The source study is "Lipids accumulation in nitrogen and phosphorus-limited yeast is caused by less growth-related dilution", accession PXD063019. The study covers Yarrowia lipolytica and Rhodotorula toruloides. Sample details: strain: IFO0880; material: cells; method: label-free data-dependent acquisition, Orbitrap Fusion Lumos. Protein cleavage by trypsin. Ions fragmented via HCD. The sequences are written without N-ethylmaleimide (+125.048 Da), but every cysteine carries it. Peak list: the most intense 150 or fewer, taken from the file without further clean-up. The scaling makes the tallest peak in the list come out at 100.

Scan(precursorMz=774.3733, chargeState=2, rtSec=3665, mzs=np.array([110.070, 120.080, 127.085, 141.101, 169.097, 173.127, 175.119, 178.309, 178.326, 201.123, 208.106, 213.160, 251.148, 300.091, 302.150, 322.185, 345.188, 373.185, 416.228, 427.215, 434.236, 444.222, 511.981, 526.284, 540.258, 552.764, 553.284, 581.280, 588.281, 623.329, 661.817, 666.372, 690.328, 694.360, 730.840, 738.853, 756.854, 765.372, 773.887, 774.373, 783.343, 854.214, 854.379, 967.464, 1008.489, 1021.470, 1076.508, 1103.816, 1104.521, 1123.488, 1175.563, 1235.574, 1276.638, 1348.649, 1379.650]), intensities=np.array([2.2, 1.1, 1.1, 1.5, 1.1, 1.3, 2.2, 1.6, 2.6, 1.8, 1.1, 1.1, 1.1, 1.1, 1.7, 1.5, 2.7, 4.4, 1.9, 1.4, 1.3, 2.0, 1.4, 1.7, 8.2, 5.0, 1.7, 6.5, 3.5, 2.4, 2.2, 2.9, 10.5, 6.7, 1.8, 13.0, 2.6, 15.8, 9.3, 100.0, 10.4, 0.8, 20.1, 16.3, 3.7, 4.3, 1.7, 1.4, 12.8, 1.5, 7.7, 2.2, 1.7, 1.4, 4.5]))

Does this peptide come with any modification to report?
The answer is no.

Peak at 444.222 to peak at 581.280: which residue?
Observed difference: 137.058. Matching residue: histidine (H). Residue mass: 137.059.

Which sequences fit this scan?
{"APGFAHLAGADFMSR": "99%"}

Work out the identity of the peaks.
y1 at 175.12; y4 at 540.26; y7 at 783.34; y8 at 854.38; y9 at 967.46; y10 at 1104.52; y10++ at 552.76; y11 at 1175.56; y11++ at 588.28; y12++ at 661.82; y13 at 1379.65; y13++ at 690.33; y14++ at 738.85; b2 at 169.10; b4 at 373.19; b5 at 444.22; b6 at 581.28; b7 at 694.36; b11 at 1008.49; b3-H2O at 208.11; a2 at 141.10; a4 at 345.19; a5 at 416.23; a6 at 553.28; a7 at 666.37; p-H2O++ at 765.37; p++ at 774.37; HL internal at 251.15; PGF internal at 302.15; AHL internal at 322.19; PGFAHL internal at 623.33; H immonium at 110.07; F immonium at 120.08

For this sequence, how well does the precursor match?
Calc. m/z 774.3748, error -2.0 ppm.

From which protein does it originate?
RHTO0S03e03004g1_1 (RHTO0S_03e03004g, A0A061ARV0, Rhodotorula toruloides), residues 440 to 454; the same sequence is also encoded elsewhere (other genes: 1).

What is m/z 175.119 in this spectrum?
The peak at m/z 175.119 belongs to y1, i.e. the last residue (R), charge 1+.